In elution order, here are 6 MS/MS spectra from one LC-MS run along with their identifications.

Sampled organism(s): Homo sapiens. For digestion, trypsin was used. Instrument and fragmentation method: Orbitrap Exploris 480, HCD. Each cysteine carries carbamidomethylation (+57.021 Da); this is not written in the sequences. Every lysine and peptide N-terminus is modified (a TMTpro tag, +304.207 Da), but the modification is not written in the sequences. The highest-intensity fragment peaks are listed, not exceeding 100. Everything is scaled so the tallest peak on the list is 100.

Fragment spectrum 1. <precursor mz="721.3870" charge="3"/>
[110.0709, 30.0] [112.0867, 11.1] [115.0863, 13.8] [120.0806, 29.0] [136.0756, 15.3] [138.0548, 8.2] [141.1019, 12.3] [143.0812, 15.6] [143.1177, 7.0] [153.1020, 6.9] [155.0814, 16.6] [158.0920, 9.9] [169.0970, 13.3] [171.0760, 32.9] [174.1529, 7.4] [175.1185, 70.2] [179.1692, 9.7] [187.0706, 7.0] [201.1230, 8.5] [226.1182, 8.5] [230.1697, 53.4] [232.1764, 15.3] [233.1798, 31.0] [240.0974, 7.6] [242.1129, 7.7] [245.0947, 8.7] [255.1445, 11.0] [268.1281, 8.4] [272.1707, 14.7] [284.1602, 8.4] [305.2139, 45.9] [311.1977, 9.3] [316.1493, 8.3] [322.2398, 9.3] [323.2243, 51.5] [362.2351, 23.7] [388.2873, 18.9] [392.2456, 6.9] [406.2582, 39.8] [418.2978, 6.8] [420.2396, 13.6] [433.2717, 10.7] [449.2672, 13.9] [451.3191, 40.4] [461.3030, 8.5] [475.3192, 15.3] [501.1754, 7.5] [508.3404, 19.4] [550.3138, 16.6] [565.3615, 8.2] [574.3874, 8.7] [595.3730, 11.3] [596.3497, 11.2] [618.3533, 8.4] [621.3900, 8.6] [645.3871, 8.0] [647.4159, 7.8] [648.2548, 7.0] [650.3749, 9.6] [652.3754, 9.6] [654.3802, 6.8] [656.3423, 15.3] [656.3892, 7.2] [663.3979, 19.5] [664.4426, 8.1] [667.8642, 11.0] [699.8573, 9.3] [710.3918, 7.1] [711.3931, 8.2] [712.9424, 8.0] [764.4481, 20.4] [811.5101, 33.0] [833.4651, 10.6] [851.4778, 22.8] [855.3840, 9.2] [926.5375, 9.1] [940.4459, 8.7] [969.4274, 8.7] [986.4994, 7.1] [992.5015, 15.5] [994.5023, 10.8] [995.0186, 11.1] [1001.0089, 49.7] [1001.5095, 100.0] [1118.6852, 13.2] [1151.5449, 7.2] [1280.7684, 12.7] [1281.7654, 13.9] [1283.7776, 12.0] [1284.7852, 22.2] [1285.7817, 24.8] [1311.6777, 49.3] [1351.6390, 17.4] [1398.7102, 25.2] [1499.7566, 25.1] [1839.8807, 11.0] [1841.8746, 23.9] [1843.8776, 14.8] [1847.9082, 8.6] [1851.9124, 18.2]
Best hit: GSTLTSPCQDFGKR
Reliability: 99%
Labelled peaks: y1 at 175.1185 | y8 at 1311.6777 | cleaved tag at 305.2139 | y4 2+ at 406.2582 | y4 at 811.5101 | immonium F at 120.0806 | y9 at 1398.7102 | y10 at 1499.7566 | b1 at 362.2351 | b6 at 851.4778 | b5 at 764.4481 | b4 at 663.3979 | b10 at 1351.6390 | b3 at 550.3138 | y8 2+ at 656.3423 | b2 at 449.2672 | immonium R-NH3 at 112.0867 | b6-H2O at 833.4651 | y1-NH3 at 158.0920 | y9 2+ at 699.8573 | y5 at 926.5375 | y3 at 664.4426 | b4-H2O at 645.3871 | y3-NH3 at 647.4159 | PCQD internal at 501.1754

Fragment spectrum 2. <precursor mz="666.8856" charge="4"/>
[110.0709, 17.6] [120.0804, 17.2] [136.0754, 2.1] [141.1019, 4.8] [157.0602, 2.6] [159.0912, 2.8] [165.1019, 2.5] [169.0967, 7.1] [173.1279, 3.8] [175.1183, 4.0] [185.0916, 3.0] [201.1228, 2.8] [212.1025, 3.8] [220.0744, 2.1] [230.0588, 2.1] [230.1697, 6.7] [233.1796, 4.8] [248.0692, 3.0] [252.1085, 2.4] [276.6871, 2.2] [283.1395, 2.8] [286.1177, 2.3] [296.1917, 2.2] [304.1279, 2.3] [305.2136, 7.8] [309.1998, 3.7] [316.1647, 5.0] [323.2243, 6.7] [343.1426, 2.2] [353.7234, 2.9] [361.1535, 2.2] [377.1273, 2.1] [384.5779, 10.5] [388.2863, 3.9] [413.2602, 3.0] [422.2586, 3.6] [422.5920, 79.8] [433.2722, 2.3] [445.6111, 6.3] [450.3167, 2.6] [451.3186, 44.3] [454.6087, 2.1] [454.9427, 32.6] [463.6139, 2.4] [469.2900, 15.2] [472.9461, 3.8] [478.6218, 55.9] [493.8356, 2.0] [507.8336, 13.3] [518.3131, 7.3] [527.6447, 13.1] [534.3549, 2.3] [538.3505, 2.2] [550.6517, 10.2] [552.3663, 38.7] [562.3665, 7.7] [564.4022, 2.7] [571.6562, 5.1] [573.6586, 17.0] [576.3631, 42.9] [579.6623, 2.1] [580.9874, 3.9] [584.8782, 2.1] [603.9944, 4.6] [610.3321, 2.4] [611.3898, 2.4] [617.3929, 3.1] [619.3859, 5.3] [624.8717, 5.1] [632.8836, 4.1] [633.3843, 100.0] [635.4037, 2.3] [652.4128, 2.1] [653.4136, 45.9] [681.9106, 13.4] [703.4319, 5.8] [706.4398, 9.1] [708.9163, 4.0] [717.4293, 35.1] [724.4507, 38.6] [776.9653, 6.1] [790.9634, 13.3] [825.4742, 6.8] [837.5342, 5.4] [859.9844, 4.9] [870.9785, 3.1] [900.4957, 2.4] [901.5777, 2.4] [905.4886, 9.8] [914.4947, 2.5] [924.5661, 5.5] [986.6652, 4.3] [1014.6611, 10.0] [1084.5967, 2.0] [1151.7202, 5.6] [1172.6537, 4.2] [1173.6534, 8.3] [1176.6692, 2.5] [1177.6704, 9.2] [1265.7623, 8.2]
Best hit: VRVELLHNPAFCSLATTK
Reliability: 99%
Labelled peaks: b8 2+ at 633.3843 | b8 3+ at 422.5920 | b10 3+ at 478.6218 | y3 at 653.4136 | y1 at 451.3186 | b7 2+ at 576.3631 | y2 at 552.3663 | y4 at 724.4507 | b10 2+ at 717.4293 | b9 3+ at 454.9427 | immonium H at 110.0709 | immonium F at 120.0804 | b9 2+ at 681.9106 | b11 2+ at 790.9634 | b6 2+ at 507.8336 | b11 3+ at 527.6447 | b7 3+ at 384.5779 | b6 at 1014.6611 | b13-H2O 2+ at 905.4886 | y4-H2O at 706.4398 | b8 at 1265.7623 | cleaved tag at 305.2136 | PA internal at 169.0967 | b7 at 1151.7202 | y6 at 924.5661 | y5 at 837.5342 | b8-NH3 2+ at 624.8717 | PAF internal at 316.1647 | PA-CO internal at 141.1019 | a6 at 986.6652 | b10-NH3 2+ at 708.9163 | b12 3+ at 580.9874 | NP internal at 212.1025 | SL-CO internal at 173.1279 | b12 2+ at 870.9785 | CS internal at 248.0692 | y4-H2O 2+ at 353.7234 | SL internal at 201.1228 | NPA internal at 283.1395 | b13 2+ at 914.4947 | b5 at 901.5777 | HN internal at 252.1085 | y2-H2O at 534.3549 | y3-H2O at 635.4037 | CSL-H2O internal at 343.1426 | y2 2+ at 276.6871 | CSL internal at 361.1535 | CS-H2O internal at 230.0588 | CS-CO internal at 220.0744 | y7 at 1084.5967

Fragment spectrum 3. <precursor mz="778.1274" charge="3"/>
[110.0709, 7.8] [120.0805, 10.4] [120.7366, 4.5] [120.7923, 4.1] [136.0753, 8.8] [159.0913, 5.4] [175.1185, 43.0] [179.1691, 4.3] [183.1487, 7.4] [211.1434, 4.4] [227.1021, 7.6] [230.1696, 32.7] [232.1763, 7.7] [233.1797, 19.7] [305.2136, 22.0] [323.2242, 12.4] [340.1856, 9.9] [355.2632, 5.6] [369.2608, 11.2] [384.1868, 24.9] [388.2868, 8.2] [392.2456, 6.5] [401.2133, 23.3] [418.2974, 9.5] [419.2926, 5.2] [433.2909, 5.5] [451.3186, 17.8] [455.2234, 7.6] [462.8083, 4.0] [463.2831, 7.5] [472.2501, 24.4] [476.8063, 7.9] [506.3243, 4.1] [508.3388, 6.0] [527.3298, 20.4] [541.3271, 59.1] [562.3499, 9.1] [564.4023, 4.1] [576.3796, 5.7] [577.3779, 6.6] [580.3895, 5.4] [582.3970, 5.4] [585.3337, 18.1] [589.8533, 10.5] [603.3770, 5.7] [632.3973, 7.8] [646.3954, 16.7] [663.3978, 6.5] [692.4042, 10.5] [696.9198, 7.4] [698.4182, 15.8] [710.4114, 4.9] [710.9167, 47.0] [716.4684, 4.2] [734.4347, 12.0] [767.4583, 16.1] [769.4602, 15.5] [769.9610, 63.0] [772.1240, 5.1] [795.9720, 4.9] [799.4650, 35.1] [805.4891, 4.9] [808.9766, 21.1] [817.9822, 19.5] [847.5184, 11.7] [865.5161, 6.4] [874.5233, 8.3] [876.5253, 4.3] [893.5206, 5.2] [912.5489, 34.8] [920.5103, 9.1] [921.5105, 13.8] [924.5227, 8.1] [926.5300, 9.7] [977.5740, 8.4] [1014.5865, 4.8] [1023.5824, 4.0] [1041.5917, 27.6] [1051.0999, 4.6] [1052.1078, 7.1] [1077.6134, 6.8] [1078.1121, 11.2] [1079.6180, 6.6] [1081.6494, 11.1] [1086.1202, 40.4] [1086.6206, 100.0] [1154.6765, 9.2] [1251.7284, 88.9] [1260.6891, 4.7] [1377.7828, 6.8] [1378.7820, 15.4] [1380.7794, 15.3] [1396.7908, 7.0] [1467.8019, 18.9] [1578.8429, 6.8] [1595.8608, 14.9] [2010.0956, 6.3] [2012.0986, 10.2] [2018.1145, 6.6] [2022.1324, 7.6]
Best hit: KQSEPLEITLLAPER
Reliability: 99%
Labelled peaks: y11 at 1251.7284 | b4 2+ at 541.3271 | b7 2+ at 710.9167 | y1 at 175.1185 | y7 at 799.4650 | y8 at 912.5489 | y9 at 1041.5917 | y3-NH3 at 384.1868 | y4 at 472.2501 | y3 at 401.2133 | cleaved tag at 305.2136 | b9-H2O 2+ at 808.9766 | b9 2+ at 817.9822 | y13 at 1467.8019 | y5 at 585.3337 | b6 2+ at 646.3954 | b8 2+ at 767.4583 | y6 at 698.4182 | y12 at 1380.7794 | y14 at 1595.8608 | b1 2+ at 369.2608 | b4 at 1081.6494 | b5 2+ at 589.8533 | EPL internal at 340.1856 | y10 at 1154.6765 | b10 2+ at 874.5233 | b3 2+ at 476.8063 | EP internal at 227.1021 | y4-NH3 at 455.2234 | PL-CO internal at 183.1487 | y14-NH3 at 1578.8429 | b10-H2O 2+ at 865.5161 | b2 2+ at 433.2909 | precursor-H2O 3+ at 772.1240 | PL internal at 211.1434 | y9-H2O at 1023.5824

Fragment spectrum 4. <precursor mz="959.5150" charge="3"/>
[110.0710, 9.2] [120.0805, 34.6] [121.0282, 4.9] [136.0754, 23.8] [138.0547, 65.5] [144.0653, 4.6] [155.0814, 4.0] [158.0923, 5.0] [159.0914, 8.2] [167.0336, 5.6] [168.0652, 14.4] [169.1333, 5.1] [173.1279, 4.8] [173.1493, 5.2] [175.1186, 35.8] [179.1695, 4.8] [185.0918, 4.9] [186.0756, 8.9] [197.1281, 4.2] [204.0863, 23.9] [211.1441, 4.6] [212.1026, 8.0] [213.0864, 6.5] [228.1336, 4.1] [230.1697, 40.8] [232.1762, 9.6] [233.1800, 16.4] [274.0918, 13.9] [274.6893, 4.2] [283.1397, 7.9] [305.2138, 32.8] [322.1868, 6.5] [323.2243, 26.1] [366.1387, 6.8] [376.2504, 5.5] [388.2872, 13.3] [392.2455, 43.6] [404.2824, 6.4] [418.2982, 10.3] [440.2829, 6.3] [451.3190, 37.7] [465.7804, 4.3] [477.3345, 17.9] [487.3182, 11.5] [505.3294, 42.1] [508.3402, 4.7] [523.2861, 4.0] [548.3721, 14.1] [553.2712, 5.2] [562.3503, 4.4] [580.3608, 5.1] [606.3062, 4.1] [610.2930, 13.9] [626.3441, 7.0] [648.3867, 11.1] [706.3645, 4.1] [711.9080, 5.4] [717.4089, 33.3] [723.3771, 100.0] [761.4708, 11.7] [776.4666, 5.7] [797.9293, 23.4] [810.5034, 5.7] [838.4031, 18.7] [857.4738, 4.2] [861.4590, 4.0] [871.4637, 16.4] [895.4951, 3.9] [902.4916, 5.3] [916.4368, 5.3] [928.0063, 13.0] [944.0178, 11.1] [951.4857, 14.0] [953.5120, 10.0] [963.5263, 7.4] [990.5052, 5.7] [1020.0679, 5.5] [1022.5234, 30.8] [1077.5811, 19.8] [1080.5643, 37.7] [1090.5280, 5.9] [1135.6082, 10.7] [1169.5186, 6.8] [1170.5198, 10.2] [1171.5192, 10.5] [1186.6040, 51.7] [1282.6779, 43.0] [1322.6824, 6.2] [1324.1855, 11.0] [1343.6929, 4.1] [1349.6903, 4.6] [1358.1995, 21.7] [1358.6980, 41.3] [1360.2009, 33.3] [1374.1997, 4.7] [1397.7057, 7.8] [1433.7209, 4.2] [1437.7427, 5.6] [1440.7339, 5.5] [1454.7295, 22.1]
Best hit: SIPDGSEKGDFIALDLGGSSFR
Reliability: 99%
Labelled peaks: y7 at 723.3771 | y20 2+ at 1186.6040 | b1 at 392.2455 | y12 at 1282.6779 | b2 at 505.3294 | y18 2+ at 1080.5643 | y1 at 175.1186 | immonium F at 120.0805 | b4 at 717.4089 | cleaved tag at 305.2138 | y10 at 1022.5234 | b10 2+ at 797.9293 | y14 at 1454.7295 | b15 2+ at 1077.5811 | y8 at 838.4031 | a2 at 477.3345 | b11 2+ at 871.4637 | y9 at 951.4857 | y6 at 610.2930 | b12 2+ at 928.0063 | b2-H2O at 487.3182 | y15 2+ at 944.0178 | y11 at 1135.6082 | precursor-H2O 3+ at 953.5120 | y13 at 1397.7057 | b13 2+ at 963.5263 | PD internal at 213.0864 | y2 at 322.1868 | b7 at 990.5052 | b14 2+ at 1020.0679 | b8 2+ at 711.9080 | y5 at 553.2712 | y1-NH3 at 158.0923 | PD-CO internal at 185.0918 | IP internal at 211.1441 | EK internal at 562.3503 | LGG internal at 228.1336 | b6 at 861.4590

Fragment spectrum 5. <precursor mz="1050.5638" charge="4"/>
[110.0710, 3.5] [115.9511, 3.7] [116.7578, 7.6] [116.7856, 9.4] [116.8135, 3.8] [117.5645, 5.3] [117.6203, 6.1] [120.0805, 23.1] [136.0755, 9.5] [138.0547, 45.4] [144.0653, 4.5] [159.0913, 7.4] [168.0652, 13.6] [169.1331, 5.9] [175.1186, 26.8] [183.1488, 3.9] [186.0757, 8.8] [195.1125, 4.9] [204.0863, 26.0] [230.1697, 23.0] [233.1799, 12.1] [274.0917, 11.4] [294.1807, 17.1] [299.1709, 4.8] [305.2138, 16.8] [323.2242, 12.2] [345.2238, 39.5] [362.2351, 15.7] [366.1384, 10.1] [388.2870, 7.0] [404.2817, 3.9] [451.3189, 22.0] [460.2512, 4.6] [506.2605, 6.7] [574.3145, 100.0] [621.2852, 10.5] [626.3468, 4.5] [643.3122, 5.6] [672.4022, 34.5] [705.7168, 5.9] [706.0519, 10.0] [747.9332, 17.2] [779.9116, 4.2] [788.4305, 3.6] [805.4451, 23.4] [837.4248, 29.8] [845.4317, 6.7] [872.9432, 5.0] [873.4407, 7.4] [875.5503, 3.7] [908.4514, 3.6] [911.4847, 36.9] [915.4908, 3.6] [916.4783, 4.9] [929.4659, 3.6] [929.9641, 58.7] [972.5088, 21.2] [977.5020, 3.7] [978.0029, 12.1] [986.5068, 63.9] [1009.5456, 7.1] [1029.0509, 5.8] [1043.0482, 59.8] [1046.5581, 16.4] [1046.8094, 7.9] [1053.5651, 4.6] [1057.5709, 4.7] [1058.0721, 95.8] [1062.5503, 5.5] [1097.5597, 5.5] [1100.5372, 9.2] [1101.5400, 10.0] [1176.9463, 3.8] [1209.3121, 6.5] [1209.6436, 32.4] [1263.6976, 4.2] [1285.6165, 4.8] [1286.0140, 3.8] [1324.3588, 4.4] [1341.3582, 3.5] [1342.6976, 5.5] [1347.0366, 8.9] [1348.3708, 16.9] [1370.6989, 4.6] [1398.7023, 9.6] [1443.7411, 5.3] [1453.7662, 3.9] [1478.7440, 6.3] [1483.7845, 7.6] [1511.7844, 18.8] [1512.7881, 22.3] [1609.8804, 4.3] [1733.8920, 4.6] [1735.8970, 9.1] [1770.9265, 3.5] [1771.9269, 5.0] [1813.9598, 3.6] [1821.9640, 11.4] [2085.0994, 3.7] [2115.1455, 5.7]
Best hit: GPDPSSPAFRIEDANLIPPVPDDKFQDLVDAVR
Reliability: 99%
Labelled peaks: b3 at 574.3145 | y16 2+ at 1058.0721 | b16 2+ at 986.5068 | b17 2+ at 1043.0482 | b15 2+ at 929.9641 | y3 at 345.2238 | y13 2+ at 911.4847 | y6 at 672.4022 | b13 2+ at 837.4248 | y1 at 175.1186 | y11 2+ at 805.4451 | immonium F at 120.0805 | y10 2+ at 747.9332 | PPV internal at 294.1807 | cleaved tag at 305.2138 | b24 3+ at 1046.5581 | b1 at 362.2351 | y13 at 1821.9640 | PPVPDD internal at 621.2852 | y16 3+ M+1 at 706.0519 | b14 2+ M+1 at 873.4407 | y15 2+ at 1009.5456 | b6 at 845.4317 | PPVPD internal at 506.2605 | y30 3+ at 1209.3121 | y16 3+ at 705.7168 | y16 at 2115.1455 | y9 at 1062.5503 | b14 2+ at 872.9432 | PP internal at 195.1125 | ANL internal at 299.1709 | y4 at 460.2512 | y11 at 1609.8804 | b12 2+ at 779.9116 | y20 2+ at 1263.6976 | b16-H2O 2+ at 977.5020 | b17 at 2085.0994 | y8 at 915.4908

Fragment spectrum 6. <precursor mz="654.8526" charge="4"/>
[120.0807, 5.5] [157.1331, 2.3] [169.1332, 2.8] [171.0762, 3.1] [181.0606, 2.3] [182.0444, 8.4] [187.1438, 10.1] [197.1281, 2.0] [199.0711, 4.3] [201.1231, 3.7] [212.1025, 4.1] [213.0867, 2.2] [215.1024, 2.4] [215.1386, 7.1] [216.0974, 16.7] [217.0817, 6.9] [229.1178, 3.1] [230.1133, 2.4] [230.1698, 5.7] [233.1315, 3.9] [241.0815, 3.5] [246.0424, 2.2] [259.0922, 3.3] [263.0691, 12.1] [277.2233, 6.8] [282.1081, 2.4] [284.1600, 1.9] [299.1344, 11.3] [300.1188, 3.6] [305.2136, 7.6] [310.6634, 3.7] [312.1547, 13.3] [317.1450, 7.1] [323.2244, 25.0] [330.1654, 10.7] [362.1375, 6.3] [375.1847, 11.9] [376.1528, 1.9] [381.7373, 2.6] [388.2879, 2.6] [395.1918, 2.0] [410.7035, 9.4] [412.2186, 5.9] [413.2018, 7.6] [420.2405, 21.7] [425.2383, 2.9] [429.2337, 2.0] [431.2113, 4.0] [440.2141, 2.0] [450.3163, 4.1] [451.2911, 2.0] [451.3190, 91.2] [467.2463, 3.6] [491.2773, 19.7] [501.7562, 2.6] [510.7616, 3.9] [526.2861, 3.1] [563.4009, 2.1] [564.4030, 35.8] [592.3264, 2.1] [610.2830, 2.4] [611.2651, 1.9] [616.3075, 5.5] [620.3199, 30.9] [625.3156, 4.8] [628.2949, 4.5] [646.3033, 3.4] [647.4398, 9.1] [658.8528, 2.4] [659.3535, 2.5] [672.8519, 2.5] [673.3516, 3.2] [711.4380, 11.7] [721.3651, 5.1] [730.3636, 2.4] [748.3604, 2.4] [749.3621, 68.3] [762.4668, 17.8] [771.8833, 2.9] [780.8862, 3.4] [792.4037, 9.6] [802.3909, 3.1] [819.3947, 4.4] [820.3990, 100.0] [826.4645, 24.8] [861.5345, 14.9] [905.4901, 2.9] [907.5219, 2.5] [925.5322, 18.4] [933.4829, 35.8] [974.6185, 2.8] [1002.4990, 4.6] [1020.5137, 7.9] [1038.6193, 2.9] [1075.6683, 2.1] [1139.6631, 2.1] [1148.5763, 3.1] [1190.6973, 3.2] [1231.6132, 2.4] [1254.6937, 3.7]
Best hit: DAEEAISQTIDTIVDM(+15.99)IK
Reliability: 99%
Labelled peaks: b5 at 820.3990 | y1 at 451.3190 | b4 at 749.3621 | y2 at 564.4030 | b6 at 933.4829 | b3 at 620.3199 | y4 at 826.4645 | b1 at 420.2405 | b2 at 491.2773 | y5 at 925.5322 | y4-CH4SO at 762.4668 | SQ internal at 216.0974 | y5-CH4SO at 861.5345 | TID-H2O internal at 312.1547 | DM(+15.99) internal at 263.0691 | y3 at 711.4380 | SQT-H2O internal at 299.1344 | TID internal at 330.1654 | TI-CO internal at 187.1438 | a5 at 792.4037 | y3-CH4SO at 647.4398 | b7 at 1020.5137 | cleaved tag at 305.2136 | SQT internal at 317.1450 | TI internal at 215.1386 | DT internal at 217.0817 | VDM(+15.99) internal at 362.1375 | a4 at 721.3651 | b7-H2O at 1002.4990 | DT-H2O internal at 199.0711 | QT-H2O internal at 212.1025 | TIDT internal at 431.2113 | y8 at 1254.6937 | IS internal at 201.1231 | EE-H2O internal at 241.0815 | EE internal at 259.0922 | y8-CH4SO at 1190.6973 | ID internal at 229.1178 | b5-H2O at 802.3909 | b8 at 1148.5763 | y6 at 1038.6193 | a6 at 905.4901 | y6-CH4SO at 974.6185 | y5-H2O at 907.5219 | QT internal at 230.1133 | VD internal at 215.1024 | b9-H2O at 1231.6132 | y7 at 1139.6631 | y7-CH4SO at 1075.6683 | a3 at 592.3264 | DTIV internal at 429.2337 | TI-H2O internal at 197.1281 | DM(+15.99)I internal at 376.1528